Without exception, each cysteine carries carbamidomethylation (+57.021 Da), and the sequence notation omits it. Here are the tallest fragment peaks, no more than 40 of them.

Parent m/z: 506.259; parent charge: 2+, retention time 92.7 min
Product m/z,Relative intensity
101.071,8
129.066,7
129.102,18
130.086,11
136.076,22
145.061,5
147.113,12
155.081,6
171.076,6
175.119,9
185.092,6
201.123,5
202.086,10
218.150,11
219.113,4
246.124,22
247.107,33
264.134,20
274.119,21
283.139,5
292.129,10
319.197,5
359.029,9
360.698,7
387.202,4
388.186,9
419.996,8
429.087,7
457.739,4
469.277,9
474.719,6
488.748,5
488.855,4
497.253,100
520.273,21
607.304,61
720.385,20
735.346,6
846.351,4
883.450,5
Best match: QYISGGSTAK (0.99)
Theoretical neutral mass: 1010.5033 Da
Matched intensity: 69%
Cleavages seen: 7 of 9
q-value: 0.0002
Order taken from the database: G5-S7
Matched peaks:
497.253	precursor-H2O++
607.304	y7
136.076	Y immonium
520.273	y6
274.119	b2-H2O
720.385	y8
264.134	a2
129.102	y1-H2O
147.113	y1
130.086	y1-NH3
218.150	y2
292.129	b2
388.186	b3-NH3
101.071	a1
360.698	y8++
883.450	y9
319.197	y3
201.123	y2-NH3
145.061	internal SG
387.202	b3-H2O

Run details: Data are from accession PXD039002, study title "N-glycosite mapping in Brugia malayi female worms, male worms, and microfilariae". This sample is of Brugia malayi origin. Recorded for this sample: material: whole worms; time: adult male; treatment: PNGase F deglycosylation in 18O water; extract: total tryptic peptides (no enrichment). Protein cleavage by trypsin. Instrument: Q Exactive.